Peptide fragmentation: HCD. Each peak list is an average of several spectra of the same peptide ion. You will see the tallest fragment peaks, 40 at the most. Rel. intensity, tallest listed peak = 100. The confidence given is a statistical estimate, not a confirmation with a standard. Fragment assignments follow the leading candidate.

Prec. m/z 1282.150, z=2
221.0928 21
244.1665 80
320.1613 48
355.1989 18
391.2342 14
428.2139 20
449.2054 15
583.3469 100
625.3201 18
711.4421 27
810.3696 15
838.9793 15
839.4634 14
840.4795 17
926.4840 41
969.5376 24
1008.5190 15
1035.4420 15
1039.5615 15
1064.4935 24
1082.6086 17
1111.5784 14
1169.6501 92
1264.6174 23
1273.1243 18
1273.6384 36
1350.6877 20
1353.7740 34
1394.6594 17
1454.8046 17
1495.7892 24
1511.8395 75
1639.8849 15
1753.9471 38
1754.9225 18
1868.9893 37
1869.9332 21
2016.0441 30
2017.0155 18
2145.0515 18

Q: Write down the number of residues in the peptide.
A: Residue count: 23.

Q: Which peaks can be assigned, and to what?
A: 244.1665: y2, 583.3469: y5, 711.4421: y6, 840.4795: y7, 969.5376: y8, 1082.6086: y9, 1169.6501: y10, 1353.7740: y12, 1454.8046: y13, 1511.8395: y14, 1639.8849: y15, 1753.9471: y16, 1868.9893: y17, 2016.0441: y18, 1008.5190: y18++, 2145.0515: y19, 221.0928: b2, 320.1613: b3, 810.3696: b7, 1394.6594: b13, 355.1989: y3-H2O, 926.4840: y17-NH3++, 1035.4420: b9-NH3, 1273.1243: prec-H2O++, 1273.6384: prec-NH3++, 1754.9225: y16 isotope, 2017.0155: y18 isotope

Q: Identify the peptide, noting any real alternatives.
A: YGVVEFDNN[Methyl]GTAISLEEKPLEPK (confidence 99%)

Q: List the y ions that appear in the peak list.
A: y2, y5, y6, y7, y8, y9, y10, y12, y13, y14, y15, y16, y17, y18 and y19.

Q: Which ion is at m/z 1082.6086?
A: Ion: y9. m/z: 1082.6086. Corresponds to the last 9 residues (LEEKPLEPK), charge 1+.

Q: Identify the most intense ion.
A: The identity of the m/z 583.3469 peak is y5: the last 5 residues (PLEPK), charge 1+.

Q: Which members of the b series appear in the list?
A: b2, b3, b7 and b13.